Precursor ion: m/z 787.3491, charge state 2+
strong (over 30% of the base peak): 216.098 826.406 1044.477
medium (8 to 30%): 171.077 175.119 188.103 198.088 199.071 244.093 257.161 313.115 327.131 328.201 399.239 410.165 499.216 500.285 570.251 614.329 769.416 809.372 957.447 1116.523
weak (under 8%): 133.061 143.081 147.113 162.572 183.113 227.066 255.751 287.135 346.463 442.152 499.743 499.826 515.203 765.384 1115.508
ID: no confident match
Observed mass: 1572.684 Da

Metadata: Species listed for the study: Homo sapiens and Mus musculus. Sample conditions: material: testis lysate; treatment: anti-WSB2 pull-down. Peptides were produced with trypsin as the protease. The mass spectrometer used for acquisition was Orbitrap Fusion Lumos. Peaks come from MaxQuant's processed lists, in which most multiply charged fragments are given as 1+.